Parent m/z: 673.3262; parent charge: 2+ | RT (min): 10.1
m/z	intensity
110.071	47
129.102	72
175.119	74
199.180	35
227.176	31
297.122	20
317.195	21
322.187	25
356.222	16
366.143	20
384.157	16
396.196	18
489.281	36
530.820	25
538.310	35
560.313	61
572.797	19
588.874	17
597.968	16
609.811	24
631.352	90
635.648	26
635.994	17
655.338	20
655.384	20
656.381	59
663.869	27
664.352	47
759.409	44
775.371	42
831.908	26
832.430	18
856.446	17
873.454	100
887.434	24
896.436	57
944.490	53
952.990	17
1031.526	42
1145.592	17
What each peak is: 873.454 y8 | 631.352 y6 | 175.119 y1 | 560.313 y5 | 944.490 y9 | 759.409 y7 | 1031.526 y10 | 489.281 y4 | 297.122 b3-H2O
Top hit: EANSANQAASNIR
ID confidence: almost certain
Mods: none
Chemical formula: C52H88N20O22
Theoretical neutral mass: 1344.6382 Da
Error: -0.3 ppm
Matched intensity: 37%
Protein match: YD repeat protein (Amuc_2152, B2UPT2)
Position in protein: 1790-1802
Organism: Akkermansia muciniphila
Observed mass: 1344.638 Da
Stretches of unproven order: E1-N3, S10-I12

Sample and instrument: Species: Akkermansia muciniphila ATCC BAA-835. The sample: strain: MucT (ATCC BAA-835); material: cells; medium: basal medium; treatment: vehicle control; time: 21 h. The proteins had been digested by trypsin. Mass spectrometer: Orbitrap Exploris 480. Fragmentation method: HCD.